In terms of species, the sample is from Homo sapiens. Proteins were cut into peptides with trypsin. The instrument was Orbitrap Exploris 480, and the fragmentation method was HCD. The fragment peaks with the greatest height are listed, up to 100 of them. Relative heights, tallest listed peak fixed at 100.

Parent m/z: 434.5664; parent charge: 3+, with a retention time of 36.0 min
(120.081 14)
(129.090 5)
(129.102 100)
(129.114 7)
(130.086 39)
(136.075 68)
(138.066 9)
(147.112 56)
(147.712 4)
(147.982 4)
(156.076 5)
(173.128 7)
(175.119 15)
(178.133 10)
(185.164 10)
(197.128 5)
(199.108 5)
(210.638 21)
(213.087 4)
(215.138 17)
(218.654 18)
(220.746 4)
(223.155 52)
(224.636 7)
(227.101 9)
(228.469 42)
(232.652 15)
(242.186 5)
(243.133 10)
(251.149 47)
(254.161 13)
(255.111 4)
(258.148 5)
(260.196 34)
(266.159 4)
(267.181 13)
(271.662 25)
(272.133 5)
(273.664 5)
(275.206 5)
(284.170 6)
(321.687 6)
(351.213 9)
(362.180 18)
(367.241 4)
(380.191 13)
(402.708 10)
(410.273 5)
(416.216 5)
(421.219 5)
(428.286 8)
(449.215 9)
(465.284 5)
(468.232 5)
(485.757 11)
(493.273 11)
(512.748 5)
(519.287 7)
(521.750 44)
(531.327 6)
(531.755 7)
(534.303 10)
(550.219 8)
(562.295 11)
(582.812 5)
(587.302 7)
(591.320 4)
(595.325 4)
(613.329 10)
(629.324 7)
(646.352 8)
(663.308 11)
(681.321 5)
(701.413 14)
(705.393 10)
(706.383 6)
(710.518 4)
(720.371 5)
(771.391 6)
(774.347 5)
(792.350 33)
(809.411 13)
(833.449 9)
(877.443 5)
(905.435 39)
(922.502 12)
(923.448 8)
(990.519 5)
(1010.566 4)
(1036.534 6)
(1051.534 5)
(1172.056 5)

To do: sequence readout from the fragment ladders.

With m/z 434.5664 and charge 3+, the precursor has a neutral mass of 1300.677 Da.

The y-ion series, read from the C-terminus, with a start of 19.018 (water plus a proton):
y1 147.112: +128.094 = K
y2 260.196: +113.084 = L/I
y4 531.327: +271.131 = a mass that would fit D + R
y5 646.352: +115.025 = D
y6 809.411: +163.059 = Y
y7 922.502: +113.091 = L/I
y8 1051.534: +129.032 = E
The gap from the last y ion to the whole peptide (MH+) is 250.15, which corresponds to a mass that would fit H + L/I

In the b series, reading runs from the N-terminus and begins at a proton (1.007):
b2 251.149: +250.142 = a mass that would fit H + L/I
b3 380.191: +129.042 = E
b4 493.273: +113.082 = L/I

That gives [250.142]ELYD[271.131]LK; these steps do not settle the rest. I and L are not distinguished.

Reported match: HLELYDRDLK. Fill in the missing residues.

- HL: calculated 250.143, observed 250.142
- RD: calculated 271.128, observed 271.131
Peptide mass: 1300.678 Da (calculated).

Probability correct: 99%
Fragment annotation:
ion	m/z
y1-18	129.102
immonium R	129.114
y1-17	130.086
immonium Y	136.075
y1	147.112
a2	223.155
y2-18	242.186
b2	251.149
y2	260.196
b3-18	362.180
b3	380.191
a4	465.284
b4	493.273
b8-18^2+	512.748
b8^2+	521.750
y4	531.327
internal YDRD	550.219
y9^2+	582.812
y5-17	629.324
y5	646.352
y6	809.411
y7	922.502
y8	1051.534